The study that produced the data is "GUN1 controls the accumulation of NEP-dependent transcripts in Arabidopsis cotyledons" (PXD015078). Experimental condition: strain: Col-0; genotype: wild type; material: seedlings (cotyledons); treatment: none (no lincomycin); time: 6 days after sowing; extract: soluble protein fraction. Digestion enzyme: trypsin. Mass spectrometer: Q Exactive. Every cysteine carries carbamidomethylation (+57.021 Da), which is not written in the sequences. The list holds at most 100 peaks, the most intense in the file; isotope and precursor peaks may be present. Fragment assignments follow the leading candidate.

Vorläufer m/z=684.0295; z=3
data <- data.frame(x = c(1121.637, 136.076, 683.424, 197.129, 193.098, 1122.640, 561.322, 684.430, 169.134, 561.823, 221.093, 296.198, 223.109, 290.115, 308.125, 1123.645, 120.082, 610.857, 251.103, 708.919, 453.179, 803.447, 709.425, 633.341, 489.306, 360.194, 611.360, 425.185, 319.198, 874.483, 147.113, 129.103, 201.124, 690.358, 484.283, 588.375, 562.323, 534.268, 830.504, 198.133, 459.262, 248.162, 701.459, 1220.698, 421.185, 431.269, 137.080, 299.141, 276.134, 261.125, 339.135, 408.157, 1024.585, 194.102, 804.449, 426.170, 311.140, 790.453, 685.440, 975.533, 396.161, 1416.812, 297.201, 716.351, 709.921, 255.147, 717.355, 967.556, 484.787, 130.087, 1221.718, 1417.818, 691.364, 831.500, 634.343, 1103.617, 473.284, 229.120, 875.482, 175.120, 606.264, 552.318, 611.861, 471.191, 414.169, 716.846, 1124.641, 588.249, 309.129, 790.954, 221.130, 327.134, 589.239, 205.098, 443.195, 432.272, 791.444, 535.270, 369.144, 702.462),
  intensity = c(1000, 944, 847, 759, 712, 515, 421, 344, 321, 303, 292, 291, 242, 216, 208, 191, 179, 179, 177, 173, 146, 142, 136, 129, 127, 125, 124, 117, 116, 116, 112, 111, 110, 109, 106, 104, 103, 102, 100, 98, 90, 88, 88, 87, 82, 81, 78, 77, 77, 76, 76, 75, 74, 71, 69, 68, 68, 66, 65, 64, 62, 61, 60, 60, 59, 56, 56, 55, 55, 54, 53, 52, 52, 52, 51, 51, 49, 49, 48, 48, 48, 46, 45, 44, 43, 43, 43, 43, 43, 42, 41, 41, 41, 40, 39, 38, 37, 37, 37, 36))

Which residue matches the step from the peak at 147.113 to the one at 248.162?
A difference of 101.049 is observed; it matches threonine (T), residue mass 101.048.

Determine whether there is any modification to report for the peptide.
No, nothing to report.

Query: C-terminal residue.
K (lysine).

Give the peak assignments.
147.113 = y1, 248.162 = y2, 319.198 = y3, 489.306 = y5, 588.375 = y6, 701.459 = y7, 830.504 = y8, 967.556 = y9, 484.283 = y9(2+), 1024.585 = y10, 1121.637 = y11, 561.322 = y11(2+), 1220.698 = y12, 610.857 = y12(2+), 1416.812 = y14, 708.919 = y14(2+), 790.453 = y15(2+), 221.093 = b2, 308.125 = b3, 471.191 = b4, 129.103 = y1-18, 130.087 = y1-17, 1103.617 = y11-18, 552.318 = y11-18(2+), 290.115 = b3-18, 453.179 = b4-18, 193.098 = a2, 443.195 = a4, 169.134 = PV-28 internal, 197.129 = PV internal, 223.109 = YS-28 internal, 251.103 = YS internal, 261.125 = YP internal, 296.198 = PVV internal, 299.141 = YY-28 internal, 327.134 = YY internal, 360.194 = YPV internal, 414.169 = YSY internal, 421.185 = PGHE internal, 459.262 = YPVV internal, 534.268 = PGHEI internal, 633.341 = PGHEIV internal, 136.076 = imm Y, 137.080 = imm Y M+1, 194.102 = a2 M+1, 198.133 = PV internal M+1, 297.201 = PVV internal M+1, 309.129 = b3 M+1, 484.787 = y9(2+) M+1, 535.270 = PGHEI internal M+1, 561.823 = y11(2+) M+1, 562.323 = y11(2+) M+2, 611.360 = y12(2+) M+1, 611.861 = y12(2+) M+2, 634.343 = PGHEIV internal M+1, 702.462 = y7 M+1, 709.425 = y14(2+) M+1, 709.921 = y14(2+) M+2, 790.954 = y15(2+) M+1, 831.500 = y8 M+1, 1122.640 = y11 M+1, 1123.645 = y11 M+2, 1124.641 = y11 M+3, 1417.818 = y14 M+1

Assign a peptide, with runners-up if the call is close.
GYSYYPVVPGHEIVGIATK
ID confidence: very high

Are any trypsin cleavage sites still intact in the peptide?
None were missed.

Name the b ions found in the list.
b2, b3 and b4.

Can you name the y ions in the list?
y1, y2, y3, y5, y6, y7, y8, y9, y10, y11, y12, y14 and y15.